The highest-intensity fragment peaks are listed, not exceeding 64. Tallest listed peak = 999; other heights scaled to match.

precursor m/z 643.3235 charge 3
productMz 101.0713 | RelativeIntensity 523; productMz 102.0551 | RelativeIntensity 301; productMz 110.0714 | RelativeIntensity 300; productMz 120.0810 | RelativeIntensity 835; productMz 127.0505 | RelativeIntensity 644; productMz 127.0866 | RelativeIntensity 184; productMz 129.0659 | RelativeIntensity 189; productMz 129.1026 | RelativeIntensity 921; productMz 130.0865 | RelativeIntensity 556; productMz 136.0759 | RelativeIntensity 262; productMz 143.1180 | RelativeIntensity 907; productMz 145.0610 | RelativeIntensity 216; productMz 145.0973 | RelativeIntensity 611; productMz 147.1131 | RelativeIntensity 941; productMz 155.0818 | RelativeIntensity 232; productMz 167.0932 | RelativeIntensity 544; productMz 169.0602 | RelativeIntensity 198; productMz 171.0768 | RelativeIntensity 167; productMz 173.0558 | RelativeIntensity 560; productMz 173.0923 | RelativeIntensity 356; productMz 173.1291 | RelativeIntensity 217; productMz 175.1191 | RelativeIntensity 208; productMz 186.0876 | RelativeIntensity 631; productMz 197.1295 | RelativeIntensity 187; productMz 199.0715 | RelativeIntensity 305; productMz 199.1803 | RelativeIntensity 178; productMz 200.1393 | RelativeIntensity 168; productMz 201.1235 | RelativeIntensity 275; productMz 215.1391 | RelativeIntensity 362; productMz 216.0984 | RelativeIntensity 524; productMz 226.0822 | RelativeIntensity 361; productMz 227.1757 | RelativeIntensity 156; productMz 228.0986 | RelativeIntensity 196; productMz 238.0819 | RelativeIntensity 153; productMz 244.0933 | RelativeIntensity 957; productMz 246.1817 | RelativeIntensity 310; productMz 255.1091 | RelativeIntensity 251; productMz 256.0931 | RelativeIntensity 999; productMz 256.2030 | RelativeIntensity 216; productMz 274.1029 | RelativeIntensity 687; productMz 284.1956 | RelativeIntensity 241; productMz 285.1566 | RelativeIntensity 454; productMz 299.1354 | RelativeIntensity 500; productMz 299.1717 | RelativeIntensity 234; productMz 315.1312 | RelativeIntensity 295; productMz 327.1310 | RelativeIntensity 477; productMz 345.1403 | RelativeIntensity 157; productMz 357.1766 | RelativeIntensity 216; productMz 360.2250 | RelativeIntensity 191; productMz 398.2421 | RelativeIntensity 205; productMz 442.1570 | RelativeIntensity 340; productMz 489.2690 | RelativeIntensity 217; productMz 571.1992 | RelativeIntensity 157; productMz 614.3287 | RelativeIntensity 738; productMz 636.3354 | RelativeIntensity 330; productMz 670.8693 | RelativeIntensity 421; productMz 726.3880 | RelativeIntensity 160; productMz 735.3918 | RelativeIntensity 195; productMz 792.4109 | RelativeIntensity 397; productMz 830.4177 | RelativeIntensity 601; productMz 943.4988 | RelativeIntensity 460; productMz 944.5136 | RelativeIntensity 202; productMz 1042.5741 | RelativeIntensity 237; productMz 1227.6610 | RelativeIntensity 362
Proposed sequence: GDTANEIGQVLH(cam)FENVK
ID confidence: probable
Not ruled out: none
Elemental formula: C83H130N24O29 | Error: +2.7 ppm | Share of listed intensity explained: 72% | Order taken from the database: G1-D2, G8-Q9
Fragment annotation:
- 256.0931: b3-H2O
- 244.0933: NE internal
- 147.1131: y1
- 129.1026: y1-H2O
- 120.0810: immonium F
- 614.3287: y10++
- 274.1029: b3
- 186.0876: AN internal
- 145.0973: TA-CO internal
- 830.4177: y6
- 173.0558: b2
- 130.0865: y1-NH3
- 216.0984: NE-CO internal
- 101.0713: immonium Q
- 327.1310: b4-H2O
- 943.4988: y7
- 285.1566: GQV internal
- 670.8693: y11++
- 792.4109: y13++
- 1227.6610: y10
- 226.0822: NE-H2O internal
- 173.0923: TA internal
- 442.1570: b5-NH3
- 636.3354: y5
- 246.1817: y2
- 102.0551: immonium E
- 110.0714: immonium H
- 315.1312: ANE internal
- 1042.5741: y8
- 299.1717: IGQ internal
- 155.0818: TA-H2O internal
- 489.2690: y4
- 357.1766: NEI internal
- 145.0610: a2
- 398.2421: IGQV internal
- 735.3918: y12++
- 360.2250: y3
- 726.3880: y12-H2O++
- 345.1403: b4
- 571.1992: b6-NH3

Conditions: This sample is of Homo sapiens origin. Tape-stripped stratum corneum; RapiGest extraction with sonication and heating, TCEP reduction, iodoacetamide alkylation, trypsin digestion, Oasis HLB desalting; label-free LC-MS/MS on Q Exactive. Experimental condition: material: skin stratum corneum (tape strip); clinical group: actinic keratosis lesion. Digestion: trypsin. The peptide ions were fragmented by HCD; the mass spectrometer was Q Exactive.